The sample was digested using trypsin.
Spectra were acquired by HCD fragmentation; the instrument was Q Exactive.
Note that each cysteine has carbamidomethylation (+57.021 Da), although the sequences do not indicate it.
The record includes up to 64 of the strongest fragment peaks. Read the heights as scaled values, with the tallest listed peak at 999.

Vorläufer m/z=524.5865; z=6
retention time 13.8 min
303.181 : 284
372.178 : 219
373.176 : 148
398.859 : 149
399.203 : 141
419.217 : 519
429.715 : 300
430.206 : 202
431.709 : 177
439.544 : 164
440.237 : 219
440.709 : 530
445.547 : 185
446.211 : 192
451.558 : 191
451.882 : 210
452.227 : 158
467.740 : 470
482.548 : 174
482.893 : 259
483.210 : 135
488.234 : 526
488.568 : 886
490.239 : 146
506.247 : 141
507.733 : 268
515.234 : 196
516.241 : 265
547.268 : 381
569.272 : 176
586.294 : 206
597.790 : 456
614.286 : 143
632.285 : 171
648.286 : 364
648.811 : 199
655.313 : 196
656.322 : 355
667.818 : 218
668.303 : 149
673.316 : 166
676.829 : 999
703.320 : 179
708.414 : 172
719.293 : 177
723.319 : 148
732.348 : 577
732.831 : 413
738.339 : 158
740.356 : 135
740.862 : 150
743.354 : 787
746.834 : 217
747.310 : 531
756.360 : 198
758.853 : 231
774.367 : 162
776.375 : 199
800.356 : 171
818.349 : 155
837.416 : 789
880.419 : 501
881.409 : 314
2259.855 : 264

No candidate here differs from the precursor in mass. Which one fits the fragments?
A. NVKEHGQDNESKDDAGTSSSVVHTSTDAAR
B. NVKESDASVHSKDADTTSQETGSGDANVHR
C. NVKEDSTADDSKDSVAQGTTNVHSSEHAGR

It's C: NVKEDSTADDSKDSVAQGTTNVHSSEHAGR. Ion matches (b and y): 1 for A, 4 for B and 20 for C.

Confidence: 0.99
Fragment annotation: 303.181 = y3, 372.178 = y7^2, 373.176 = int(KED), 398.859 = y11^3, 431.709 = y8-H2O^2, 440.237 = y4, 440.709 = y8^2, 451.558 = y13^3, 452.227 = int(TNVH), 490.239 = y9^2, 547.268 = y10^2, 569.272 = y5, 586.294 = b5, 597.790 = y11^2, 655.313 = b6-H2O, 656.322 = y6, 667.818 = y13-H2O^2, 668.303 = y13-NH3^2, 673.316 = b6, 676.829 = y13^2, 703.320 = b13^2, 732.348 = y14-NH3^2, 740.862 = y14^2, 743.354 = y7, 746.834 = b14^2, 756.360 = b7-H2O, 774.367 = b7, 776.375 = y15^2, 880.419 = y8